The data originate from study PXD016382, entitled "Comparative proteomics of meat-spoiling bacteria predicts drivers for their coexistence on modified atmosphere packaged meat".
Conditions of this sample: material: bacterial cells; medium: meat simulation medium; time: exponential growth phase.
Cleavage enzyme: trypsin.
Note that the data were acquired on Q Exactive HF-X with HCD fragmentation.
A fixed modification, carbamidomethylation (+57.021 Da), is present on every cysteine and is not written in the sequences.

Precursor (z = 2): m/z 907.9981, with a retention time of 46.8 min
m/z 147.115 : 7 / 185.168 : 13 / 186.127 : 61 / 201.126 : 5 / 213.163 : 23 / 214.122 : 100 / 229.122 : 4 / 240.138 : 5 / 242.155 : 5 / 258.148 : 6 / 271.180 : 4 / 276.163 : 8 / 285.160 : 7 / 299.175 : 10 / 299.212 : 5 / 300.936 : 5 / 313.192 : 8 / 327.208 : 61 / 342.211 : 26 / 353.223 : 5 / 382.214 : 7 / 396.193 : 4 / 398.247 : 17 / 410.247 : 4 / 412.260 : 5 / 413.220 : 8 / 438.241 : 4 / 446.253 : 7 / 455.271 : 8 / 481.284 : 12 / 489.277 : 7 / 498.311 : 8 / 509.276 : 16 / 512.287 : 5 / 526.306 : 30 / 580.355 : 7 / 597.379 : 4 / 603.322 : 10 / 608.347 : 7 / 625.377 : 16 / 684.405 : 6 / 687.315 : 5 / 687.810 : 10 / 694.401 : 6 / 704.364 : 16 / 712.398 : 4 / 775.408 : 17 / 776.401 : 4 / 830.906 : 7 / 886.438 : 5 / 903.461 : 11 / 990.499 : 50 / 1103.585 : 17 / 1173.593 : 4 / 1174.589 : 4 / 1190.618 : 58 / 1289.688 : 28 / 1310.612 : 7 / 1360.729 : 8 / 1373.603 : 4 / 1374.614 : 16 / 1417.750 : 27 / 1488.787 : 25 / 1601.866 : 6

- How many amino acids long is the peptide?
  18 amino acid residues.

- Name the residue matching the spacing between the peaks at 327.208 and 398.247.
  The interval measures 71.039 and matches alanine (A), residue mass 71.037.

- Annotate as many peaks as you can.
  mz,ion
147.115,y1
185.168,int(VI-CO)
186.127,a2
201.126,int(SI)
213.163,int(VI)
214.122,b2
229.122,int(VE)
242.155,int(IAG)
258.148,y2-H2O
276.163,y2
299.175,int(AGAV)
299.212,a3
313.192,int(IAGA)
327.208,b3
398.247,b4
438.241,b5-NH3
455.271,b5
489.277,y4
498.311,a6
509.276,b6-NH3
526.306,b6
597.379,a7
603.322,y5
608.347,b7-NH3
625.377,b7
694.401,b8-H2O
704.364,y6
775.408,y7
886.438,y8-NH3
903.461,y8
990.499,y9
1103.585,y10
1173.593,y11-NH3
1174.589,y11-NH3 iso1
1190.618,y11
1289.688,y12
1360.729,y13
1417.750,y14
1488.787,y15
1601.866,y16

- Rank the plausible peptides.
  NVIAGAVSISQATNNVEK
Reliability: 99%

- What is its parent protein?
  ABC transporter permease (BTBSAS_50134, A0A1D2LMK8, Brochothrix thermosphacta), residues 30 to 47.

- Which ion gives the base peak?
  m/z 214.122 is identified as b2, representing the first 2 residues (NV), charge 1+.

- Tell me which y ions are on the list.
  y1, y2, y4, y5, y6, y7, y8, y9, y10, y11, y12, y13, y14, y15 and y16.

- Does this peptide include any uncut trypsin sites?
  Count: 0.